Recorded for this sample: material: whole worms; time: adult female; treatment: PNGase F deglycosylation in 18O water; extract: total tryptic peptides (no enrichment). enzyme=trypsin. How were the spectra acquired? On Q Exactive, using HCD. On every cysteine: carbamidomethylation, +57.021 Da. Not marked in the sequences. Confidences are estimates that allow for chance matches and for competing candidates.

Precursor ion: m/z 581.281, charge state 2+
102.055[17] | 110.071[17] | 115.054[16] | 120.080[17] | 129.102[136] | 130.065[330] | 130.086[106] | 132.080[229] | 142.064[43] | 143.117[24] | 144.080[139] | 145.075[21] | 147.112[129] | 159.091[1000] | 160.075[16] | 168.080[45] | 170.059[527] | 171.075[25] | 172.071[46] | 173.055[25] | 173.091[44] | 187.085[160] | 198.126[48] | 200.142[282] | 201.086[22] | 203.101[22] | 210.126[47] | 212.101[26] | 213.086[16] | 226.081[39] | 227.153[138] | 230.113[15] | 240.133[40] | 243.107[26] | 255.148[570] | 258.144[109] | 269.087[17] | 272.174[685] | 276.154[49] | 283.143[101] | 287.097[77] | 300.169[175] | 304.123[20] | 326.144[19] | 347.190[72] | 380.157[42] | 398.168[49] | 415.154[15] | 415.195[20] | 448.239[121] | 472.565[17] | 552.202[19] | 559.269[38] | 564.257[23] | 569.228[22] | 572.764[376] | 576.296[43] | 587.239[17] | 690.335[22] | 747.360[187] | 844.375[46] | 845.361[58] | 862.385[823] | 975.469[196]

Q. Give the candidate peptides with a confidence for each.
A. WLDGNQTAEK (firm, 99%)

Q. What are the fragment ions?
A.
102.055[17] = immonium E | 110.071[17] = none | 115.054[16] = none | 120.080[17] = none | 129.102[136] = y1-H2O+ | 130.065[330] = none | 130.086[106] = y1-NH3+ | 132.080[229] = none | 142.064[43] = none | 143.117[24] = none | 144.080[139] = none | 145.075[21] = none | 147.112[129] = y1+ | 159.091[1000] = immonium W | 160.075[16] = none | 168.080[45] = none | 170.059[527] = none | 171.075[25] = none | 172.071[46] = internal GN | 173.055[25] = internal DG | 173.091[44] = internal TA | 187.085[160] = none | 198.126[48] = none | 200.142[282] = none | 201.086[22] = internal AE | 203.101[22] = none | 210.126[47] = none | 212.101[26] = internal QT-H2O | 213.086[16] = none | 226.081[39] = none | 227.153[138] = none | 230.113[15] = internal QT | 240.133[40] = none | 243.107[26] = internal NQ | 255.148[570] = none | 258.144[109] = y2-H2O+ | 269.087[17] = none | 272.174[685] = a2+ | 276.154[49] = y2+ | 283.143[101] = none | 287.097[77] = internal DGN | 300.169[175] = b2+ | 304.123[20] = none | 326.144[19] = none | 347.190[72] = y3+ | 380.157[42] = none | 398.168[49] = none | 415.154[15] = internal DGNQ | 415.195[20] = b3+ | 448.239[121] = y4+ | 472.565[17] = none | 552.202[19] = none | 559.269[38] = y5-NH3+ | 564.257[23] = none | 569.228[22] = b5-NH3+ | 572.764[376] = precursor-NH3++ | 576.296[43] = y5+ | 587.239[17] = none | 690.335[22] = y6+ | 747.360[187] = y7+ | 844.375[46] = y8-H2O+ | 845.361[58] = y8-NH3+ | 862.385[823] = y8+ | 975.469[196] = y9+